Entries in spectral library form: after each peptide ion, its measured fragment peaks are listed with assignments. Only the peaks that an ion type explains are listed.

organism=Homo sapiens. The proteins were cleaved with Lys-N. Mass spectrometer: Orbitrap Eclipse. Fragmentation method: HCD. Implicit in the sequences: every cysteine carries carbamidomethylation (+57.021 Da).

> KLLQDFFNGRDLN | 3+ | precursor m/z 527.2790
892.504 <2> [b7] 835.402 <13> [y7] 818.380 <11> [y7-NH3] 745.425 <16> [b6] 728.402 <6> [b6-NH3]
717.424 <5> [a6] 688.335 <39> [y6] 671.310 <19> [y6-NH3] 667.853 <6> [b11^2] 659.335 <3> [b11-NH3^2]
598.354 <30> [b5] 581.326 <4> [b5-NH3] 580.341 <3> [b5-H2O] 574.293 <19> [y5] 557.265 <7> [y5-NH3]
556.284 <2> [y5-H2O] 517.275 <2> [y4] 504.246 <3> [int. LQDF] 483.323 <2> [b4] 443.198 <2> [int. NGRD]
418.204 <1> [y7^2] 391.160 <2> [int. QDF] 357.177 <4> [int. LQD] 355.273 <4> [b3] 337.259 <2> [b3-H2O]
263.102 <1> [int. DF] 244.093 <2> [int. QD] 242.188 <1> [b2] 235.106 <3> [int. DF-CO] 133.061 <12> [y1]
120.081 <100> [Imm-F]
Reliability: 0.99

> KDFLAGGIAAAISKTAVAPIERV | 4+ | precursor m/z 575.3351
955.561 <38> [y9] 944.518 <14> [b10] 873.489 <16> [b9] 854.510 <12> [y8] 802.452 <23> [b8]
783.472 <16> [y7] 748.931 <14> [y15^2] 714.406 <13> [b15-NH3^2] 713.919 <15> [b15-H2O^2] 713.421 <11> [y14^2]
689.357 <43> [b7] 684.398 <37> [y6] 613.368 <100> [y5] 516.314 <21> [y4] 403.230 <14> [y3]
307.186 <44> [y5^2] 216.133 <17> [a2] 120.081 <13> [Imm-F]
Reliability: 0.99